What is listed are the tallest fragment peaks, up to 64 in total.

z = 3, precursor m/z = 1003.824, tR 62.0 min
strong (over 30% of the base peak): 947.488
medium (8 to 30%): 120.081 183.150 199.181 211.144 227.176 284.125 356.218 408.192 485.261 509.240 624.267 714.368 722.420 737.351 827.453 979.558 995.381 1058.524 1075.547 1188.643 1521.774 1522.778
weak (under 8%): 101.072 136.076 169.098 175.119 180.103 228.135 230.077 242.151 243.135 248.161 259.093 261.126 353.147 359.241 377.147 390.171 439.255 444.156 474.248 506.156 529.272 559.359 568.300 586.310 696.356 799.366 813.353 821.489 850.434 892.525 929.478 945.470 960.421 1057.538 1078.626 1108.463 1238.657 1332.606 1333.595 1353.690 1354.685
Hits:
* LLEETQLDM(ox)NEFDNLLQPIIDTC(cam)TK - high, 99%
PTMs: oxidation on M9 and carbamidomethylation on C23
Molecular formula: C129H209N31O47S2
Theoretical neutral mass: 3008.4359 Da
Share of listed intensity explained: 67%
Bonds covered: 15 of 24
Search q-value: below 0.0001
Protein match: Calcium homeostasis endoplasmic reticulum protein (CHERP, Q8IWX8)
Protein positions: 146-170
Precursor neutral mass: 3008.450 Da
What each peak is: y8 = 947.488; y5 = 624.267; y6 = 737.351; y9-NH3 = 1058.524; y4 = 509.240; a2 = 199.181; b2 = 227.176; imm F = 120.081; PI-CO internal = 183.150; b6 = 714.368; y3 = 408.192; y9 = 1075.547; b4 = 485.261; PI internal = 211.144; b7 = 827.453; b3 = 356.218; PIID internal = 439.255; y9-H2O = 1057.538; y7 = 850.434; NL internal = 228.135; y8-H2O = 929.478; LE internal = 243.135; y8 2+ = 474.248; QL internal = 242.151; b6-H2O = 696.356; DN internal = 230.077; imm Q = 101.072; b11 = 1332.606; EE internal = 259.093; b5 = 586.310; DM(ox)NE internal = 506.156; FDN internal = 377.147; b5-H2O = 568.300; y2 = 248.161; y9-H2O 2+ = 529.272
Likely interfering peptide: LM(ox)EPYYFVEVQAPADC(cam)VSAVYTVLAR [z=3] - y1 = 175.119; b2 = 261.126; y3 = 359.241; b3 = 390.171; y5 = 559.359; y6 = 722.420; b6 = 813.353; y7 = 821.489; y8 = 892.525; b7 = 960.421; y9 = 979.558; y10 = 1078.626; y11 = 1238.657; y12 = 1353.690; y14 = 1521.774

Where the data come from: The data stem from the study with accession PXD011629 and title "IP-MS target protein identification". Experimental condition: material: SDS-PAGE gel band of immunoprecipitate; treatment: immunoprecipitation with monoclonal antibody; extract: antibody pull-down, in-gel digest. Proteolysis was carried out with trypsin. Fragmentation = HCD.